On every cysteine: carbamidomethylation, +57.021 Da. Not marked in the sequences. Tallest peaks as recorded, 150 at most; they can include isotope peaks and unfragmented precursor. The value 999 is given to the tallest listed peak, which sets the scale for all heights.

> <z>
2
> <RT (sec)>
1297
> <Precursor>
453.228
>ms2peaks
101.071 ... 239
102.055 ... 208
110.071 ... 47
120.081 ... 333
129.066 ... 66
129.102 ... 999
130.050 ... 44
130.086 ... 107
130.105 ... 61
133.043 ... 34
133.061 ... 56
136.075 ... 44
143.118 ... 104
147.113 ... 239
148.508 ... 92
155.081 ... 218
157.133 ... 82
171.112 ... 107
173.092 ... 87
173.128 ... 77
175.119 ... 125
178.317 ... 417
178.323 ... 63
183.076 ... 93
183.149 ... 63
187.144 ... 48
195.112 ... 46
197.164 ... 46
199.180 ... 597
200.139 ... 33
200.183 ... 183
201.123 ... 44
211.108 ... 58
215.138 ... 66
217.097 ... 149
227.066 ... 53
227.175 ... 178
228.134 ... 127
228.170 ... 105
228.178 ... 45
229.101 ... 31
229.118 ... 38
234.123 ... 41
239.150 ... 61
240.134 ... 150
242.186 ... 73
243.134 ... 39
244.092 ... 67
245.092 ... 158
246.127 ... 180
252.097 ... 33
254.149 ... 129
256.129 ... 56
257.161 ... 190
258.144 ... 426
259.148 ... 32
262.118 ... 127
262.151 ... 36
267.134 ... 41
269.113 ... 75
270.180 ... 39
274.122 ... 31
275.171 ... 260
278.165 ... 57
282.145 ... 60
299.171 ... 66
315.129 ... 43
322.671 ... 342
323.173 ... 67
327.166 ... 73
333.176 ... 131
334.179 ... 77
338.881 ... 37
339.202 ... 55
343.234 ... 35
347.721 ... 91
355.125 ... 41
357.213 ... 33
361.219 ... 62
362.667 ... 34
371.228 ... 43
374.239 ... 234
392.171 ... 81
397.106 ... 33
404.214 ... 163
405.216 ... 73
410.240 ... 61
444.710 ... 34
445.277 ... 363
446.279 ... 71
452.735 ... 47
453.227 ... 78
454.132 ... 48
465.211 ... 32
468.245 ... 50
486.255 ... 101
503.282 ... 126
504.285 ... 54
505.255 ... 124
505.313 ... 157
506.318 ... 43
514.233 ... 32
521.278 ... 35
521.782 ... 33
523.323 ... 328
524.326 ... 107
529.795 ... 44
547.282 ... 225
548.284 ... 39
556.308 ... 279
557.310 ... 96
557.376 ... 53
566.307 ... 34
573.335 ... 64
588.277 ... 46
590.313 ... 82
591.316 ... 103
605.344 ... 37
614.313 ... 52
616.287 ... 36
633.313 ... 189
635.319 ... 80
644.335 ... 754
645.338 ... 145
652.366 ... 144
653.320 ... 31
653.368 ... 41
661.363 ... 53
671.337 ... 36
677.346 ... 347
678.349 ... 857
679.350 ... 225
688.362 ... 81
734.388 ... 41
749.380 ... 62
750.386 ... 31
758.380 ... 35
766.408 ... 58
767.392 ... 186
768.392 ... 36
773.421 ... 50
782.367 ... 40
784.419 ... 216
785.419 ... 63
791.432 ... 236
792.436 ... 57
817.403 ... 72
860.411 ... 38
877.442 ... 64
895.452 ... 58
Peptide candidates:
1. FNPGEVSR	90%
Molecular formula: C39H60N12O13
Intensity explained: 16%
Bond coverage: 6 of 7
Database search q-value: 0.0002
Precursor neutral mass: 904.441 Da
Order not shown by the fragments: G4-E5
What each peak is: imm(E) = 102.055; imm(F) = 120.081; y1 = 175.119; a2 = 234.123; b2-NH3 = 245.092; b2 = 262.118; y2 = 262.151; y6++ = 322.671; y6++ isotope = 323.173; y3 = 361.219; precursor-NH3++ = 444.710; precursor++ = 453.227; y5 = 547.282; y5 isotope = 548.284; y6 = 644.335; y6 isotope = 645.338; y7 = 758.380
Looks chimeric with: LLSSVAGEK, 2+, precursor 452.26. Ions: y1 = 147.113; b2 = 227.175; y3 = 333.176; y4 = 404.214; y5 = 503.282; y6 = 590.313; y7 = 677.346

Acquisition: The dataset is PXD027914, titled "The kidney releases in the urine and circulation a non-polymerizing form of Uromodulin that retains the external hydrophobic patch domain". Conditions of this sample: organism: Homo sapiens; method: Orbitrap Fusion Lumos, trypsin digest, EThcD. Proteolytic enzyme: trypsin. Fragmentation mode: HCD.